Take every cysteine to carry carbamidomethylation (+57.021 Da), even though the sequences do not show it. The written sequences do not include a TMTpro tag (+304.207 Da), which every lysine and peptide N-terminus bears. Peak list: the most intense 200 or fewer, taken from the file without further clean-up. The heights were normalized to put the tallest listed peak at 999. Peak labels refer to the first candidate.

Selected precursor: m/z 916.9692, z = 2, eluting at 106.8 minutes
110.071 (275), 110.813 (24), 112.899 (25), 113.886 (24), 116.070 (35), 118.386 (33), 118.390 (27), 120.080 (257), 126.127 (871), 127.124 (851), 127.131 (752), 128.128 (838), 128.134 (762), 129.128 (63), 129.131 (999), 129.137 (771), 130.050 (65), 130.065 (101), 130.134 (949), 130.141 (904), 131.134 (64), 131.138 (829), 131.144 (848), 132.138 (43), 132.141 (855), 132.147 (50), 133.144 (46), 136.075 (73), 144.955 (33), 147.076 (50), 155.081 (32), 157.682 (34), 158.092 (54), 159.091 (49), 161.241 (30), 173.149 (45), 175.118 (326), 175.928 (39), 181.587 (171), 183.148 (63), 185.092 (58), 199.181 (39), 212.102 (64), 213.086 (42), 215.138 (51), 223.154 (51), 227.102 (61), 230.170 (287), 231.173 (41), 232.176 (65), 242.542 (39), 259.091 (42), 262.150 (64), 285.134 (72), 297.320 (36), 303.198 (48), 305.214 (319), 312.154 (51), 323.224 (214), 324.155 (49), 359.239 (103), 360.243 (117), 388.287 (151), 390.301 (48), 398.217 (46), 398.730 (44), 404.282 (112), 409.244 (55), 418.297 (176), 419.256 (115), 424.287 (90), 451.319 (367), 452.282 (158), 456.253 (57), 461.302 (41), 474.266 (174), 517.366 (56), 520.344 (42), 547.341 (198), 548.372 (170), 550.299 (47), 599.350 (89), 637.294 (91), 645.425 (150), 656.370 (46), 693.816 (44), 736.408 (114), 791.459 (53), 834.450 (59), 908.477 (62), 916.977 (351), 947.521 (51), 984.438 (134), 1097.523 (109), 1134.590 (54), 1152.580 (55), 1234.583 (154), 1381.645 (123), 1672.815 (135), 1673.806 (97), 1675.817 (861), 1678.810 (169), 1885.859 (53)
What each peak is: 110.071 is imm(H); 120.080 is imm(F); 126.127 is reporter ion; 127.124 is reporter ion; 127.131 is reporter ion; 128.128 is reporter ion; 128.134 is reporter ion; 129.128 is reporter ion; 129.131 is reporter ion; 129.137 is reporter ion; 130.134 is reporter ion; 130.141 is reporter ion; 131.134 is reporter ion; 131.138 is reporter ion; 131.144 is reporter ion; 132.138 is reporter ion; 132.141 is reporter ion; 132.147 is reporter ion; 133.144 is reporter ion; 158.092 is y1-NH3+; 175.118 is y1+; 305.214 is tag ion; 398.217 is int FHL; 424.287 is a1+; 452.282 is b1+; 599.350 is b2+; 637.294 is y5+; 736.408 is b3+; 984.438 is y8+; 1097.523 is y9+; 1234.583 is y10+; 1381.645 is y11+
Putative peptide: FFHLAFEEEFGR, probability 99%
Formula: C82[13C]7H122N18[15N]2O22; Calculated monoisotopic mass: 1831.9218 Da; Precursor error: +1.1 ppm; Matched intensity: 66%; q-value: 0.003; Taxon: Mus musculus; Precursor neutral mass: 1831.924 Da

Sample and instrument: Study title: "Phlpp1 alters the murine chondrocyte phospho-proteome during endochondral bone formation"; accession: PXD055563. The material is from Mus musculus. Recorded for this sample: material: chondrocytes; extract: total protein (unenriched); fraction: 01. Proteolytic enzyme: trypsin. The mass spectrometer used for acquisition was Orbitrap Fusion Lumos.